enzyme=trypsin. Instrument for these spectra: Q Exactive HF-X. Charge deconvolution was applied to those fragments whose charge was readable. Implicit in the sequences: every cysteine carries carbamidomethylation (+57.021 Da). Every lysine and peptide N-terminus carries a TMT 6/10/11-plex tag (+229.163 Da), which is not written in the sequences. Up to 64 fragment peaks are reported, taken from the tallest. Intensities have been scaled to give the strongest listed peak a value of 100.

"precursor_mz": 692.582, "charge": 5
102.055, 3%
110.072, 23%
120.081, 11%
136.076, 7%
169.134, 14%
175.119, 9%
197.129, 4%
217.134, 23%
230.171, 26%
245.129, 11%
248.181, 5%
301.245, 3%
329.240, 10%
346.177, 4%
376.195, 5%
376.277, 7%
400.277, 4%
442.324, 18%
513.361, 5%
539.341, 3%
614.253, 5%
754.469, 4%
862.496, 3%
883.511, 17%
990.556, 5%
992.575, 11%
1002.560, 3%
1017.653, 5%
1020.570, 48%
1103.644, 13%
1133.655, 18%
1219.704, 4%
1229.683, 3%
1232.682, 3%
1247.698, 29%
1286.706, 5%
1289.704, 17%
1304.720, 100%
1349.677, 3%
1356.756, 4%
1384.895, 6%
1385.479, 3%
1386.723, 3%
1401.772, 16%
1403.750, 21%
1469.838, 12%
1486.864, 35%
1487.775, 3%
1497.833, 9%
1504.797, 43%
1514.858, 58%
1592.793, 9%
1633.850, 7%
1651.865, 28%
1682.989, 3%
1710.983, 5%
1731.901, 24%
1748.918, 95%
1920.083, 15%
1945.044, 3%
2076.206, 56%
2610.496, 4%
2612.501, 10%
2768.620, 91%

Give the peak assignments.
102.055 = imm(E), 110.072 = imm(H), 120.081 = imm(F), 169.134 = PV-CO internal, 175.119 = y1, 197.129 = PV internal, 217.134 = PF-CO internal, 230.171 = tag ion, 245.129 = PF internal, 301.245 = a1, 329.240 = b1, 346.177 = PFT internal, 376.195 = y3, 442.324 = b2, 754.469 = b5, 862.496 = y5, 883.511 = b6, 990.556 = y6, 992.575 = a7, 1002.560 = b7-H2O, 1020.570 = b7, 1103.644 = y7, 1133.655 = b8, 1219.704 = a9, 1229.683 = b9-H2O, 1232.682 = y8, 1247.698 = b9, 1286.706 = b10-H2O, 1289.704 = y9, 1304.720 = b10, 1386.723 = y10-NH3, 1401.772 = b11, 1403.750 = y10, 1486.864 = a12, 1487.775 = y11-NH3, 1497.833 = b12-NH3, 1504.797 = y11, 1514.858 = b12, 1633.850 = y12-H2O, 1651.865 = y12, 1682.989 = a14, 1710.983 = b14, 1731.901 = y13-NH3, 1748.918 = y13, 1945.044 = y15

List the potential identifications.
* VIPSQEHLNGPLPVPFTNGEIQKENSR: almost certain

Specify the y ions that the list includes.
y1, y3, y5, y6, y7, y8, y9, y10, y11, y12, y13 and y15.

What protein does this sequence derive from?
Na(+)/H(+) exchange regulatory cofactor NHE-RF1 (NHERF1, O14745), residues 244 to 270.

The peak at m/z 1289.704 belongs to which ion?
Peak at m/z 1289.704, assigned y9: the last 9 residues (GEIQKENSR), charge 1+.